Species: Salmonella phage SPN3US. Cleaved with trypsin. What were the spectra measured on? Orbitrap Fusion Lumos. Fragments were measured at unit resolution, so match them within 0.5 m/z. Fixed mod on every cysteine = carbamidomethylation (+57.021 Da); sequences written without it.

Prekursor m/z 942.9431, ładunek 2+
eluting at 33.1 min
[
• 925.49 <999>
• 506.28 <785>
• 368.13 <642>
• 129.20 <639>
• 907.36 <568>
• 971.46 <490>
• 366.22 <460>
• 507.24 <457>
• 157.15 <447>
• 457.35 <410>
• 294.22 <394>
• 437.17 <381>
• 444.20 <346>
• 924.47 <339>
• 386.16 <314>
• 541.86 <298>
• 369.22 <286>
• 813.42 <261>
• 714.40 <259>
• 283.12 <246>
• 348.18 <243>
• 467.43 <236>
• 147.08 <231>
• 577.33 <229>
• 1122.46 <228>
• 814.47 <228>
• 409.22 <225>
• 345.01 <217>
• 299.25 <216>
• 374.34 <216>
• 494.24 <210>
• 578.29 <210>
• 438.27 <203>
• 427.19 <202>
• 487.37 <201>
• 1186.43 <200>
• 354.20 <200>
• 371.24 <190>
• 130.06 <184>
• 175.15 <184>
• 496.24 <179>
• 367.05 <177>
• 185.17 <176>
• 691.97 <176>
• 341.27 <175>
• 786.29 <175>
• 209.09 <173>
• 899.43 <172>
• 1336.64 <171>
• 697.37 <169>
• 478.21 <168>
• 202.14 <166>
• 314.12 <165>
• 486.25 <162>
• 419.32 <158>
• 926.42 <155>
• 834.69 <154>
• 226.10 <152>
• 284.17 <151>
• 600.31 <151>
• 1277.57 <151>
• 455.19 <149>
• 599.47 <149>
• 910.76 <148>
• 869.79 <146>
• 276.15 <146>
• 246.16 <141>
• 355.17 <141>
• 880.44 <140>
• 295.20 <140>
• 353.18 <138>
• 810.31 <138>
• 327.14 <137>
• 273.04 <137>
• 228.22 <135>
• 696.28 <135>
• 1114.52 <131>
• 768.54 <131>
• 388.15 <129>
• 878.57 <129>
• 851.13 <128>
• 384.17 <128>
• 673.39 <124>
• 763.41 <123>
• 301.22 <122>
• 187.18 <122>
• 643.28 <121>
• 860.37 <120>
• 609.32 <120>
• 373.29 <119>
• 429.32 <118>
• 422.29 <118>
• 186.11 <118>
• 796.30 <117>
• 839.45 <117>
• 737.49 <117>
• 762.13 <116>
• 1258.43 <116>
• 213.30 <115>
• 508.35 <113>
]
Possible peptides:
  ALNSVE[Methyl]ASQPHQDAM[Oxidation]EK, 85%
Modifications: methylation on E6 and oxidation on M15
Chemical formula: C77H125N23O30S
Measured neutral mass: 1883.872 Da
Peak labels: {"129.20": "y1-H2O", "147.08": "y1", "157.15": "a2", "185.17": "b2", "276.15": "y2", "299.25": "b3", "368.13": "b4-H2O", "386.16": "b4", "457.35": "a5", "486.25": "y8^2+", "494.24": "y4", "600.31": "a6", "609.32": "y5", "737.49": "y6", "786.29": "b8", "907.36": "y16^2+", "971.46": "y8", "1186.43": "y10"}